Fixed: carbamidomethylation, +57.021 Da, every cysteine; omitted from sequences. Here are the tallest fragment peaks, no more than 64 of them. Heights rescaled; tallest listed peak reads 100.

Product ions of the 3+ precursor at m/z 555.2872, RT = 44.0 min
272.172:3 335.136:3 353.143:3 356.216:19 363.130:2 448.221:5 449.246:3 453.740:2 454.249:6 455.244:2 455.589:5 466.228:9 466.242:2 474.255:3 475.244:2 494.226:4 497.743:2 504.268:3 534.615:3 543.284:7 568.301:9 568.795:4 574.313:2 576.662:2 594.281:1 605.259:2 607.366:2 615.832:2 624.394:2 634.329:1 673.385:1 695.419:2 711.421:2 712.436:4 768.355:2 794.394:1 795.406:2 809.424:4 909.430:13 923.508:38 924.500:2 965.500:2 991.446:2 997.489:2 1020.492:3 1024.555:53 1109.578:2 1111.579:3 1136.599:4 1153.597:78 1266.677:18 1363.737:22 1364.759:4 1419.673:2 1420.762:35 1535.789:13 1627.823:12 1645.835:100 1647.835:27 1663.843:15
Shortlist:
- QDGPIETPDSPVRPR: high
Elemental formula: C70H114N22O25
Monoisotopic mass: 1662.8325 Da
Precursor mass error: +4.3 ppm
Intensity explained: 56%
Bond coverage: 10 of 14
Fragment annotation:
ion	m/z
y2+	272.172
y5+	624.394
y6+	711.421
y6++	356.216
y8+	923.508
y9+	1024.555
y10+	1153.597
y11+	1266.677
y12+	1363.737
y13+	1420.762
y13+++	474.255
y14+	1535.789
y5-NH3+	607.366
y7-NH3+	809.424
y8-NH3++	453.740
y9-NH3++	504.268
y10-H2O++	568.301
y10-NH3++	568.795
b5-NH3+	494.226
precursor+	1663.843

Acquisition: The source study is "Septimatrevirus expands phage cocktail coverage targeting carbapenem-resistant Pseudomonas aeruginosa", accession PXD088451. Septimatrevirus and Pbunavirus phages were isolated and characterized for host range against carbapenem-resistant Pseudomonas aeruginosa, cytotoxicity and cocktail stability. Proteomics was used to characterize a purified phage preparation (virion proteins); a single run is deposited. The protease used was trypsin. What were the spectra measured on? timsTOF HT.